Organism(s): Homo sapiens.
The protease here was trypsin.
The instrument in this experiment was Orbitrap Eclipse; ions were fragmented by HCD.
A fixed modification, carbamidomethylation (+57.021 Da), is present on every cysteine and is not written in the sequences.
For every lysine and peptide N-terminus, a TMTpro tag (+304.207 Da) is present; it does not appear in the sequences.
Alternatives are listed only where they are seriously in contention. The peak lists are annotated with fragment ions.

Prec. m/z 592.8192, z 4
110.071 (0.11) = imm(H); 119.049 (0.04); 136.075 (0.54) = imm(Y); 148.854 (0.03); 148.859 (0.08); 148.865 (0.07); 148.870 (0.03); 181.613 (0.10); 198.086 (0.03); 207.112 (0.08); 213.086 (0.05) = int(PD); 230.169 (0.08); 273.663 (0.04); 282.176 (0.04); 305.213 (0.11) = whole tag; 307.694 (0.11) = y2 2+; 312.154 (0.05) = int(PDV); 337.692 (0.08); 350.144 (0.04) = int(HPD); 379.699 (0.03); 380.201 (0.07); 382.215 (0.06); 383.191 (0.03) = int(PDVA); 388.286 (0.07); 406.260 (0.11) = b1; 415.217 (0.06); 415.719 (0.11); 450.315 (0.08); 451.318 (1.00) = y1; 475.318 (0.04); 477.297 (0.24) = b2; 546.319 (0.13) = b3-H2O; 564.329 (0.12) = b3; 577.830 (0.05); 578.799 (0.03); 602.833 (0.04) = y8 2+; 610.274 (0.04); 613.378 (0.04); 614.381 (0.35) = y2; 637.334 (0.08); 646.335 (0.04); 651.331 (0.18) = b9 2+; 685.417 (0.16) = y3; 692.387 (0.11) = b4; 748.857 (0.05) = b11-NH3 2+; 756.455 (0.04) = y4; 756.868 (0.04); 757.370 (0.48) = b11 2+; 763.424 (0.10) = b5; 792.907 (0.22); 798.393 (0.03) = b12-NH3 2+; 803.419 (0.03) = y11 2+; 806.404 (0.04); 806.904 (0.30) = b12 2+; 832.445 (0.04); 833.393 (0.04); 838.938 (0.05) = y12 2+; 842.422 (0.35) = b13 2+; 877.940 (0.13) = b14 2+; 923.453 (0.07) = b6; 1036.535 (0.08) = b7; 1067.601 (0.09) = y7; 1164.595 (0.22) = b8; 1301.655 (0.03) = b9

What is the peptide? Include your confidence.
TASQACLQHPDVAAYK
Confidence: 99%

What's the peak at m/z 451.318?
The ion y1 gives the peak at m/z 451.318; it corresponds to the last residue (K), charge 1+.